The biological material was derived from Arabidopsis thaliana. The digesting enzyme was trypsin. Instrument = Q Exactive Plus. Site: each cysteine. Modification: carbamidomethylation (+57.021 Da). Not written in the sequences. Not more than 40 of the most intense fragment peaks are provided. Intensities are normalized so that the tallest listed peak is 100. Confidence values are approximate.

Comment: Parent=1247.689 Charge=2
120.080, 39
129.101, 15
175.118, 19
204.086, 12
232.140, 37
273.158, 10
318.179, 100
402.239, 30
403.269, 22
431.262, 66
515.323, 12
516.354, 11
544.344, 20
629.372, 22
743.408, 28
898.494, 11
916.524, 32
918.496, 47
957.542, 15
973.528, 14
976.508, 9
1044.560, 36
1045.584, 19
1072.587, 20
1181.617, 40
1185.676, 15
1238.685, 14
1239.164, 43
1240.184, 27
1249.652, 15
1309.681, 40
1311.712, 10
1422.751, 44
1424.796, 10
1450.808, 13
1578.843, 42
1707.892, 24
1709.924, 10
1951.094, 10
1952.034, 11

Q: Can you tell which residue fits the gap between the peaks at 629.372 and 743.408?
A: Between the peaks lies a gap of 114.036, matching asparagine (N), for which the residue mass is 114.043.

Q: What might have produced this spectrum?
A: GLFIIDKEGVIQHSTINNLGIGR
Confidence in the match: near certain, 99%

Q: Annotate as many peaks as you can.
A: 318.179 [b_3] | 431.262 [b_4] | 918.496 [y_17(2+)] | 1422.751 [y_13] | 1239.164 [p-17(2+)] | 1578.843 [y_15] | 1181.617 [y_11] | 1309.681 [y_12] | 120.080 [imm(F)] | 232.140 [y_2] | 1044.560 [y_10] | 916.524 [b_8] | 402.239 [y_4] | 743.408 [y_7] | 1707.892 [y_16] | 629.372 [y_6] | 403.269 [a_4] | 1072.587 [b_10] | 544.344 [b_5] | 175.118 [y_1] | 957.542 [y_9] | 1185.676 [b_11] | 1238.685 [p-18(2+)] | 973.528 [b_9] | 1450.808 [b_13] | 515.323 [y_5] | 898.494 [b_8-18]

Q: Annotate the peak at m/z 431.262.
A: m/z 431.262 is assigned as b_4, that is, the first 4 residues (GLFI), charge 1+.

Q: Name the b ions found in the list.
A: b3, b4, b5, b8, b9, b10, b11 and b13.